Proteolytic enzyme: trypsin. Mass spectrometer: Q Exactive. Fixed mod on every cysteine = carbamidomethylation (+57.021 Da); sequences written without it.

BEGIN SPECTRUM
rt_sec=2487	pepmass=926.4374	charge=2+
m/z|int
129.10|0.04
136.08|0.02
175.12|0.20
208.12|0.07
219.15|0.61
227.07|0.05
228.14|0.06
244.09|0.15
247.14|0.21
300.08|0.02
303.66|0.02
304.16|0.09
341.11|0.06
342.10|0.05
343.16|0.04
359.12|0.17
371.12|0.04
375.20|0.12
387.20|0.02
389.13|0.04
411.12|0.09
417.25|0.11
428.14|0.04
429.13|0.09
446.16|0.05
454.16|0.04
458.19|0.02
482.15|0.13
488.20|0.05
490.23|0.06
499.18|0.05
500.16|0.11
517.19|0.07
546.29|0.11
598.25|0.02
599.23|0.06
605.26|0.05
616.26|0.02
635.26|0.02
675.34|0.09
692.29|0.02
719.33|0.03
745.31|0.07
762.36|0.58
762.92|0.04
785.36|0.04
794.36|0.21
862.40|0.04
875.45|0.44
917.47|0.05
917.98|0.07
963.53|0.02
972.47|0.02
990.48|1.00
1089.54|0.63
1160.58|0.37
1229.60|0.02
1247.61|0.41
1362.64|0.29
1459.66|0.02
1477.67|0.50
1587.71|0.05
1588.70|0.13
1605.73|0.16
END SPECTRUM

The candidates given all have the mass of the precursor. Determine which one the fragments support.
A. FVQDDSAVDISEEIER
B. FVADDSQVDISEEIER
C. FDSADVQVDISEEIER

A; FVQDDSAVDISEEIER. b and y ions that find a matching peak: 20 for A, 13 for B and 11 for C.

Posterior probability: 0.99
Fragment annotation: 175.12: y1+; 219.15: a2+; 228.14: internal VQ; 244.09: internal QD; 247.14: b2+; 304.16: y2+; 343.16: internal VQD; 359.12: internal QDD; 375.20: b3+; 389.13: internal DDSA; 417.25: y3+; 446.16: internal QDDS; 458.19: internal VQDD; 490.23: b4+; 546.29: y4+; 605.26: b5+; 675.34: y5+; 692.29: b6+; 745.31: b7-H2O+; 762.36: y6+; 794.36: y14-H2O++; 862.40: b8+; 875.45: y7+; 972.47: y8-H2O+; 990.48: y8+; 1089.54: y9+; 1160.58: y10+; 1229.60: y11-H2O+; 1247.61: y11+; 1362.64: y12+; 1459.66: y13-H2O+; 1477.67: y13+; 1587.71: y14-H2O+; 1588.70: y14-NH3+; 1605.73: y14+